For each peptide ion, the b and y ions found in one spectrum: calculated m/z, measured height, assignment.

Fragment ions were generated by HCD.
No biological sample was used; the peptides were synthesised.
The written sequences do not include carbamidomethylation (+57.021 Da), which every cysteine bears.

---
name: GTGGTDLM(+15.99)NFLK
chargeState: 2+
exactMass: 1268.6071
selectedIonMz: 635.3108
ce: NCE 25
mz: [147.113, 159.076, 216.098, 260.197, 273.119, 374.167, 391.217, 407.265, 448.731, 489.194, 499.255, 521.308, 527.766, 556.276, 602.278, 606.800, 668.344, 749.313, 781.428, 863.356, 896.455, 997.502, 1010.425, 1054.524, 1111.545, 1123.509]
I: [639, 623, 123, 430, 268, 177, 19, 168, 39, 105, 208, 428, 149, 694, 93, 279, 740, 47, 583, 32, 999, 434, 55, 326, 847, 64]
assignment: ["y1", "b2", "b3", "y2", "b4", "b5", "y6++", "y3", "y7++", "b6", "y8++", "y4", "y9++", "y10++", "b7", "y11++", "y5", "b8", "y6", "b9", "y7", "y8", "b10", "y9", "y10", "b11"]

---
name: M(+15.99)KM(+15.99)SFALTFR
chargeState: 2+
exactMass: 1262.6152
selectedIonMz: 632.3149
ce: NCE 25
mz: [175.119, 276.138, 322.187, 423.173, 423.235, 510.205, 536.319, 558.797, 607.356, 657.273, 728.311, 754.425, 841.457, 942.442, 988.492, 1089.511, 1116.587]
I: [120, 643, 118, 231, 259, 56, 139, 125, 379, 97, 57, 202, 700, 40, 999, 43, 32]
assignment: ["y1", "b2", "y2", "b3", "y3", "b4", "y4", "y9++", "y5", "b5", "b6", "y6", "y7", "b8", "y8", "b9", "y9"]

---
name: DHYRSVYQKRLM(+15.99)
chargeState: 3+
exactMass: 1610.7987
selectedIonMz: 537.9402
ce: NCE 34
mz: [127.050, 166.053, 253.093, 279.137, 286.632, 330.148, 379.683, 427.731, 435.238, 461.214, 525.244, 563.333, 598.832, 659.290, 667.342, 680.364, 691.392, 723.884, 758.358, 854.455, 921.421]
I: [59, 607, 795, 53, 73, 266, 321, 82, 120, 124, 111, 360, 138, 79, 144, 999, 350, 95, 287, 113, 121]
assignment: ["b2++", "y1", "b2", "y2", "b4++", "b5++", "b6++", "y6++", "y3", "b7++", "b8++", "y4", "y9++", "b5", "b10++", "y10++", "y5", "b11++", "b6", "y6", "b7"]